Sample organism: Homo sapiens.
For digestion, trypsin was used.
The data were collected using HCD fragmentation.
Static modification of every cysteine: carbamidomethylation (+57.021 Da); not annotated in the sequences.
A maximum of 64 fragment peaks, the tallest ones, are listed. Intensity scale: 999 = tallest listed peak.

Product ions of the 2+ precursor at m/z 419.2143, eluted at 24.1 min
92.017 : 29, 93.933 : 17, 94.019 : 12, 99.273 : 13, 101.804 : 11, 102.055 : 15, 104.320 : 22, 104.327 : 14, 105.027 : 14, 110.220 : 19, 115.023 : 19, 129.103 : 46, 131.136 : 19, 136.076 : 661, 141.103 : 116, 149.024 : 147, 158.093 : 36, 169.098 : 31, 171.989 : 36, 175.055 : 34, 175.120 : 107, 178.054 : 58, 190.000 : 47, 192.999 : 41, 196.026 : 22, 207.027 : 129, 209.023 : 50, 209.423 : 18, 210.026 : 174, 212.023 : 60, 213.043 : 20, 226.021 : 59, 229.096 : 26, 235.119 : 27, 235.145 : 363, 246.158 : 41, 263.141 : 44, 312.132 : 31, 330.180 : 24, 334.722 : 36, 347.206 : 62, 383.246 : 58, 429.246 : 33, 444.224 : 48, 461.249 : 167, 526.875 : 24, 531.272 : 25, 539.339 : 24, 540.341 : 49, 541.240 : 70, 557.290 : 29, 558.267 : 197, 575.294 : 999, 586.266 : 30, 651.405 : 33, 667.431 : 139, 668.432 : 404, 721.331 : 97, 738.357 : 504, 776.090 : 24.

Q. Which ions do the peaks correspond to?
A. 175.120 [y1 +R], 246.158 [y2 +A], 347.206 [y3 +T], 461.249 [y4 +N], 575.294 [y5 +N], 738.357 [y6 +Y], 263.141 [b2 +VY], 158.093 [y1-NH3], 330.180 [y3-NH3], 444.224 [y4-NH3], 558.267 [y5-NH3], 721.331 [y6-NH3], 235.145 [a2], 229.096 [internal-NN], 136.076 [Y immonium]

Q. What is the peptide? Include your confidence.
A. VYNNTAR
ID confidence: 0.99
Not ruled out: nothing close